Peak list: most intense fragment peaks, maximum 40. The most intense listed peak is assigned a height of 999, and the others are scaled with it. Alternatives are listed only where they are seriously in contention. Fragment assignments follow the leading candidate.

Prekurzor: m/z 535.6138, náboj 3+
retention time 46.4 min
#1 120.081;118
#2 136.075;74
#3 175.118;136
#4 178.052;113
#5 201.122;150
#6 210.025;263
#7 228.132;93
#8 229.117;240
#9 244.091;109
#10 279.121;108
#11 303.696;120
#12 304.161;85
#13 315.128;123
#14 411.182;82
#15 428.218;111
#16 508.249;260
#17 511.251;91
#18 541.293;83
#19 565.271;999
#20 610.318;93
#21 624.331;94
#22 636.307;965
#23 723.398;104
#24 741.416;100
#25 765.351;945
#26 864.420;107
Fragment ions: 175.118 [y1 +R]; 304.161 [y2 +E]; 508.249 [y4 +GF]; 565.271 [y5 +G]; 636.307 [y6 +A]; 765.351 [y7 +E]; 864.420 [y8 +V]; 228.132 [b2 +LN]; 428.218 [b4 +EA]; 541.293 [b5 +L]; 741.416 [b7 +TV]; 411.182 [b4-NH3]; 624.331 [b6-H2O]; 723.398 [b7-H2O]; 201.122 [internal TV]; 229.117 [internal VE]; 244.091 [internal NE]; 315.128 [internal NEA]; 120.081 [imm. F]
Rank 1: LNEALTVVEAGGFER
Match probability: 99%
Modifications: none
Chemical formula: C70H113N19O24
Theoretical neutral mass: 1603.8206 Da
Protein's organism: Amycolatopsis mediterranei
Residues whose order the peaks leave open: L1-N2, E3-A4, T6-V7, G12-F13

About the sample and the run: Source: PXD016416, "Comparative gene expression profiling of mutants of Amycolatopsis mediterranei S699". Organism(s): Amycolatopsis mediterranei S699. The sample: material: cells. Cleaved with trypsin. The peptides were measured on Q Exactive.